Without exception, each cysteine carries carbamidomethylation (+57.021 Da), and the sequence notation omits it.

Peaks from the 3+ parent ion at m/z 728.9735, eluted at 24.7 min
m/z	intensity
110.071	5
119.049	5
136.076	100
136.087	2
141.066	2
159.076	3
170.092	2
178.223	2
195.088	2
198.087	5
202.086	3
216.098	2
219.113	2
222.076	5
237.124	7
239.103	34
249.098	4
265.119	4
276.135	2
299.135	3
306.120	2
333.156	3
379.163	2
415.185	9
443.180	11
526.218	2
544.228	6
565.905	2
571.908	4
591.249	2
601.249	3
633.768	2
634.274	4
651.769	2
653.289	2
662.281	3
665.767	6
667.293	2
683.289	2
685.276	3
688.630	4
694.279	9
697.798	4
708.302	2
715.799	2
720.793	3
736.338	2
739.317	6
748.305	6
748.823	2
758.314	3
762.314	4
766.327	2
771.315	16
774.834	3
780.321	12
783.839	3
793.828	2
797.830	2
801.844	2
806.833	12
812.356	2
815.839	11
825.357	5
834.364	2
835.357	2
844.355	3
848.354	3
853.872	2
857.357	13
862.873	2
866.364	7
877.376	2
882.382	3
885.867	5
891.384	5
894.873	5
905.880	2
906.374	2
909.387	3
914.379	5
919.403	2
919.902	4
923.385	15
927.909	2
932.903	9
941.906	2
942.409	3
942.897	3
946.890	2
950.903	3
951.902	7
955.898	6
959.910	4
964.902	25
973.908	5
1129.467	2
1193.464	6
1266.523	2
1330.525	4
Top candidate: [Gln->pyro-Glu]-QHGHTGM[Oxidation]TGTGEHGATATGGTYG (confident)
Theoretical neutral mass: 2183.8927 Da; Mass error: +2.7 ppm; Explained intensity: 68%; Bonds covered: 14 of 22; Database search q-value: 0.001
Peak assignments:
mz,ion
110.071,imm. H
136.076,imm. Y
141.066,internal-TG-H2O
159.076,internal-TG
195.088,internal-HG
198.087,internal-GTG-H2O
216.098,internal-GTG
237.124,internal-TY-CO
239.103,y2
249.098,b2
265.119,internal-TY
306.120,b3
379.163,y4-H2O
415.185,a4
443.180,b4
526.218,b5-H2O
544.228,b5
601.249,b6
665.767,b13 2+
685.276,b14-H2O 2+
694.279,b14 2+
720.793,b15-H2O 2+
771.315,b16-H2O 2+
780.321,b16 2+
806.833,b17-H2O 2+
815.839,b17 2+
857.357,b18-H2O 2+
862.873,y19-H2O 2+
866.364,b18 2+
885.867,b19-H2O 2+
894.873,b19 2+
914.379,b20-H2O 2+
923.385,b20 2+
959.910,y21-H2O 2+
964.902,b21-H2O 2+
973.908,b21 2+
1129.467,b12-CH4SO
1193.464,b12
1266.523,b13-CH4SO
1330.525,b13

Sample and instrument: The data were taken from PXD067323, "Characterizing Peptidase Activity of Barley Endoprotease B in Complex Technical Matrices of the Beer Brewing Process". Species listed for the study: Hordeum vulgare subsp. vulgare and Komagataella phaffii. Protease: none. Note that the data were acquired on Orbitrap Fusion Lumos with HCD fragmentation.